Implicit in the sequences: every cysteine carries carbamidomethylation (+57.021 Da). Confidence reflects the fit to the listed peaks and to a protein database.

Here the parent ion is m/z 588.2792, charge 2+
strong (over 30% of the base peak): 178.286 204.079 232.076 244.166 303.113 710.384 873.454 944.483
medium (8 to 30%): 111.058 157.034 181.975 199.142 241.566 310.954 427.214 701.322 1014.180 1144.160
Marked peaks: a2 at 204.079, y8 at 944.483, b3 at 303.113, b2 at 232.076, y2 at 244.166, y6 at 710.384, y7 at 873.454
Plausible peptides:
- CAAYSHELPK: 85%
- none of these: 15%
Formula: C51H78N14O16S | Calculated monoisotopic mass: 1174.5441 Da | Mass error: -0.2 ppm | Share of listed intensity explained: 59% | Neutral mass: 1174.544 Da | Residues whose order the peaks leave open: C1-A2, S5-L8, P9-K10

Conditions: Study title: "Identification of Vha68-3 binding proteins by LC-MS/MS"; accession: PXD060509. The sample was taken from Drosophila melanogaster. Protein cleavage by trypsin. Analysis was carried out on Orbitrap Fusion Lumos. Fragments with a clear isotope pattern were recalculated as singly charged ions.